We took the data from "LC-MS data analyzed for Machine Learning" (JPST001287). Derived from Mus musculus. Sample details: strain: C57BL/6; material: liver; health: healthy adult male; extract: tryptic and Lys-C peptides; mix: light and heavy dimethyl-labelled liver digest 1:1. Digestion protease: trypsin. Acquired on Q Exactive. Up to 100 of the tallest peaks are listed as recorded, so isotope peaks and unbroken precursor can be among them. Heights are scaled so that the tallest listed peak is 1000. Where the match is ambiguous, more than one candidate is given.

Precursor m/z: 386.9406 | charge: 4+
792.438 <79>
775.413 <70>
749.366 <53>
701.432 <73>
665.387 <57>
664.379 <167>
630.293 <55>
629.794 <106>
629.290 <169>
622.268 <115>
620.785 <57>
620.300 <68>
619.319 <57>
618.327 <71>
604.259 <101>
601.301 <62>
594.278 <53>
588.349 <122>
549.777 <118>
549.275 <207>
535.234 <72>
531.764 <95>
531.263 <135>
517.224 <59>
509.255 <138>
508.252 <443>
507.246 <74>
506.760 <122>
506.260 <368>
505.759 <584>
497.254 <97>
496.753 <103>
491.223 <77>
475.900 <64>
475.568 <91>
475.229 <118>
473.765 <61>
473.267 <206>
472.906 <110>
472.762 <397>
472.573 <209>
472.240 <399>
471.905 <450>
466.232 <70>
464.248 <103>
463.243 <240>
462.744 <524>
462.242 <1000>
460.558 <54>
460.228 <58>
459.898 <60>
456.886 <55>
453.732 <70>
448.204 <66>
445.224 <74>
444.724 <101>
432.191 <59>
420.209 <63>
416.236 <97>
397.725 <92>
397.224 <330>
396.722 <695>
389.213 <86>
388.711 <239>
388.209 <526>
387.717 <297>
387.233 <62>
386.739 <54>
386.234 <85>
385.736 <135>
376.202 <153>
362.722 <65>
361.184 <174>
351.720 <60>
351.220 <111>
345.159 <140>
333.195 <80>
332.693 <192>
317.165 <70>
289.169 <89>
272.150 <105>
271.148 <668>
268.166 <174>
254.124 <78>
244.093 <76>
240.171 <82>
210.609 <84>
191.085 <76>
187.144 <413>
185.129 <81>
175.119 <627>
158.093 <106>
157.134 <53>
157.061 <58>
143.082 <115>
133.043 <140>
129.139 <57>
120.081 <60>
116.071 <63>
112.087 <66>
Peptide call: MK[Dimethyl]C[Carbamidomethyl]SSMQK[Dimethyl]FGER
Estimated confidence: very likely, 85%
Other contenders: none
Chemical formula: C64H109N19O19S3
Mass error: +1.5 ppm
Explained intensity: 64%
Backbone bonds with an ion: 10 of 11
Neutral mass: 1543.733 Da
Stretches of unproven order: G10-E11
Assignments: y1 = 175.12, y3 = 361.18, y4 = 508.25, y5 = 664.38, y5++ = 332.69, y6 = 792.44, y6++ = 396.72, y7++ = 462.24, y8++ = 505.76, y9++ = 549.28, y10++ = 629.29, y11+++ = 471.91, b3 = 448.20, b4 = 535.23, b5 = 622.27, y1-NH3 = 158.09, y4-NH3 = 491.22, y6-NH3 = 775.41, y7-NH3++ = 453.73, y8-H2O++ = 496.75, b2-NH3 = 271.15, b4-H2O = 517.22, b5-H2O = 604.26, a3 = 420.21, a4 = 507.25, a5 = 594.28, internal K[Dimethyl]C[Carbamidomethyl]-CO = 289.17, internal K[Dimethyl]C[Carbamidomethyl] = 317.17, internal MQK[Dimethyl] = 416.24, R-NH3 immonium = 112.09, F immonium = 120.08, C(cam) immonium = 133.04, b2-NH3 M+1 = 272.15, y5++ M+1 = 333.20, y6++ M+1 = 397.22, y6++ M+2 = 397.73, y7++ M+1 = 462.74, y7++ M+2 = 463.24, y11+++ M+1 = 472.24, y11+++ M+2 = 472.57, y11+++ M+3 = 472.91, y8-H2O++ M+1 = 497.25, y8++ M+1 = 506.26, y8++ M+2 = 506.76, y4 M+1 = 509.26, y9++ M+1 = 549.78, y10++ M+1 = 629.79, y10++ M+2 = 630.29, y5 M+1 = 665.39